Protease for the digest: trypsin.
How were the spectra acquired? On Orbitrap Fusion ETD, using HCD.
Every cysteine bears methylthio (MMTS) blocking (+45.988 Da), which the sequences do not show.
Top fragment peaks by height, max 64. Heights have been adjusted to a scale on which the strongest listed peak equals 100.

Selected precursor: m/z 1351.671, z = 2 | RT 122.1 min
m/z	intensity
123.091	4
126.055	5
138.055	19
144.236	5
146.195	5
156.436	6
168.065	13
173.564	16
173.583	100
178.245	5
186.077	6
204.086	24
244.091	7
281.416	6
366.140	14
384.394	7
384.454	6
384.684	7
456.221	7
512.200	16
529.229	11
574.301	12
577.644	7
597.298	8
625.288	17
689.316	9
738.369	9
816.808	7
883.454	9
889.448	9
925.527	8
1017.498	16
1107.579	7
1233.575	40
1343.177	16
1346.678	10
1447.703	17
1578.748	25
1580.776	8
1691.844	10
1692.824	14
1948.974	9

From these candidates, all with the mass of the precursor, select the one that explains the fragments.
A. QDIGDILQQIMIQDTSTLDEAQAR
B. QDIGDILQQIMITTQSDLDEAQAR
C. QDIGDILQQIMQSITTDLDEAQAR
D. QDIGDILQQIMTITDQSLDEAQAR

Best fit: D

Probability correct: 99%
Fragment matches:
244.091  b2
512.200  b5-NH3
529.229  b5
574.301  y5
625.288  b6-NH3
689.316  y6
738.369  b7-NH3
883.454  b8
889.448  y8
1017.498  y9
1107.579  b10-NH3
1233.575  y11
1343.177  precursor-NH3++
1346.678  y12
1447.703  y13
1578.748  y14
1691.844  y15